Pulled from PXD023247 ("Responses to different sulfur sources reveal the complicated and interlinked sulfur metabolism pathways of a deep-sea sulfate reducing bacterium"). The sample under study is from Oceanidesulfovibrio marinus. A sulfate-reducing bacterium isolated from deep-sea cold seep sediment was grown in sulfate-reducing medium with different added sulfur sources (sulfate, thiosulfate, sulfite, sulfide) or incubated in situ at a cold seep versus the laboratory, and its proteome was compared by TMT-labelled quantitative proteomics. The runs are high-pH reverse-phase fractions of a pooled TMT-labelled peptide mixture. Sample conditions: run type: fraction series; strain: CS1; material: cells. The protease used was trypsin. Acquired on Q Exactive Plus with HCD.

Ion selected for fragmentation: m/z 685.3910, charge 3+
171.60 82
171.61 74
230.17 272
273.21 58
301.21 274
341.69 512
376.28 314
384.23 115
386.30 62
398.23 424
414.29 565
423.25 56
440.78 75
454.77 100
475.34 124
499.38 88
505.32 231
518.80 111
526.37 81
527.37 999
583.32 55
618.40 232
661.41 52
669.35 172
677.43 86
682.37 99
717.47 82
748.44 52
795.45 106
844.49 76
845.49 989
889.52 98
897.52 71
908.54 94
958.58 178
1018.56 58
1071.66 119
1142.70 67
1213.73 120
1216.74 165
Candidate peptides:
* [+229.1629]-VTHDLIQEGDVIEK[+229.1629], probability 99%
Modified residues: a TMT 6/10/11-plex tag on the N-terminus and a TMT 6/10/11-plex tag on K14; Precursor error: +2.5 ppm; Share of listed intensity explained: 39%; Bond coverage: 9 of 13; Measured neutral mass: 2053.151 Da
Explained peaks:
171.60 82 ?
171.61 74 ?
230.17 272 cleaved tag
273.21 58 ?
301.21 274 ?
341.69 512 b4^2
376.28 314 y1
384.23 115 ?
386.30 62 ?
398.23 424 b5^2
414.29 565 ?
423.25 56 ?
440.78 75 ?
454.77 100 b6^2
475.34 124 ?
499.38 88 ?
505.32 231 y2
518.80 111 b7^2
526.37 81 ?
527.37 999 ?
583.32 55 b8^2
618.40 232 y3
661.41 52 ?
669.35 172 b10^2
677.43 86 ?
682.37 99 b4
717.47 82 y4
748.44 52 ?
795.45 106 b5
844.49 76 ?
845.49 989 ?
889.52 98 y6
897.52 71 ?
908.54 94 b6
958.58 178 ?
1018.56 58 y7
1071.66 119 ?
1142.70 67 ?
1213.73 120 ?
1216.74 165 ?